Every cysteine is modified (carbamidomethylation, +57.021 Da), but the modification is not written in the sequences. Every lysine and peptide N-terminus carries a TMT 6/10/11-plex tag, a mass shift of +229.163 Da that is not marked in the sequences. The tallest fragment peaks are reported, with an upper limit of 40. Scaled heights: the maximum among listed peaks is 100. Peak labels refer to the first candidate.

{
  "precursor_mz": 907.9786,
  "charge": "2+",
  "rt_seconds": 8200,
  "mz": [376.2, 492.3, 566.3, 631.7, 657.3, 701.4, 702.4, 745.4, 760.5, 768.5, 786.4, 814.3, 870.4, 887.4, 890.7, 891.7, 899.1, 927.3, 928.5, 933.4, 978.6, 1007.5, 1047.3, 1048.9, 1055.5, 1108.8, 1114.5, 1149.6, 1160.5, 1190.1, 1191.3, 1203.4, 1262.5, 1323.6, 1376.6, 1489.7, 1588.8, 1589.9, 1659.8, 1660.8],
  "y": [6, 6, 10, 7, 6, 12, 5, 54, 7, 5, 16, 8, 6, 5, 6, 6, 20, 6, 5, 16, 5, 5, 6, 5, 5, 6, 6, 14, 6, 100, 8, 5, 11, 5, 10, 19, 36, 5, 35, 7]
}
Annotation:
1588.8,b12+
1659.8,b13+
899.1,prec-H2O++
1489.7,b11+
933.4,b6+
786.4,b5+
1149.6,b8+
1262.5,b9+
1376.6,b10+
1660.8,b13+ M+1
657.3,b4+
768.5,b5-H2O+
1589.9,b12+ M+1
Proposed sequence: VEQAEFSELNLVAH (0.99)
Elemental formula: C78[13C]4H128N19[15N]O26
Theoretical neutral mass: 1813.9413 Da
Precursor error: +0.7 ppm
Intensity explained: 39%
Cleavages seen: 9 of 13
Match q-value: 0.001
Protein: Synapsin-2 (SYN2, Q92777)
Taxon: Homo sapiens
Measured neutral mass: 1813.943 Da
Cleavage: one end was not made by the enzyme
Order not fixed by the main ion series: V1-A4, S7-E8

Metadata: Sample species: Homo sapiens. Cleaved with trypsin. Fragment spectra were generated by CID and measured on Orbitrap Fusion. Fragment tolerance: 0.5 m/z.